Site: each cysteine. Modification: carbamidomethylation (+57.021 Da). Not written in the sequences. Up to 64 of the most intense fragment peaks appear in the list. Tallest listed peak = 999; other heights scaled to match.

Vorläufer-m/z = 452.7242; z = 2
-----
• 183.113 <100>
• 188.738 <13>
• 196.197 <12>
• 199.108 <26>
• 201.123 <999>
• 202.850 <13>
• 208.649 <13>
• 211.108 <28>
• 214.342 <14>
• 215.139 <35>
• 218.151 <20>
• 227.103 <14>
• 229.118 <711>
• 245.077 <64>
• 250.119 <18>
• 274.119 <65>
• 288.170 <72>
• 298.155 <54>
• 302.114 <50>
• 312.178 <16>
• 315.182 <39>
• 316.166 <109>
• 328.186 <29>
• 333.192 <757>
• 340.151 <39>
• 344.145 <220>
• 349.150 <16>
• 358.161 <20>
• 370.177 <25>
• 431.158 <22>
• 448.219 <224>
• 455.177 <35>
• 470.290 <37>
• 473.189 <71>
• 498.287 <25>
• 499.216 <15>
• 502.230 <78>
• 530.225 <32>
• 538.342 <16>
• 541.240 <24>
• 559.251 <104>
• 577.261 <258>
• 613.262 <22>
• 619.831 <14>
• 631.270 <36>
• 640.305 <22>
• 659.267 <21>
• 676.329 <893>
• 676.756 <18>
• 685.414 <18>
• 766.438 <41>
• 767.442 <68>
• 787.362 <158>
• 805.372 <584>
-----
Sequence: VEVEDWK
Certainty: 99%
Modifications: none; Calculated monoisotopic mass: 903.4338 Da; Mass error: +0.1 ppm; Share of listed intensity explained: 85%; Cleavages seen: 5 of 6; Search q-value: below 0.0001; Protein: 2-oxoisovalerate dehydrogenase subunit alpha (CTHT_0043530, G0S8V2); Location: 361-367; Species: Chaetomium thermophilum; Order taken from the database: W6-K7
Peak labels:
a2: 201.12
b2-H2O: 211.11
b2: 229.12
internal-ED: 245.08
internal-DW-CO: 274.12
internal-DW: 302.11
y2-H2O: 315.18
y2-NH3: 316.17
b3: 328.19
y2: 333.19
internal-EVE-H2O: 340.15
internal-VED: 344.15
internal-EVE: 358.16
internal-EDW: 431.16
y3: 448.22
internal-EVED: 473.19
internal-VEDW: 530.23
y4-H2O: 559.25
y4: 577.26
y5: 676.33
y6-H2O: 787.36
y6: 805.37

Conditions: Species sampled: Thermochaetoides thermophila. Proteins were subjected to digestion with trypsin. Precursors were fragmented using HCD; instrument: Orbitrap Fusion Lumos.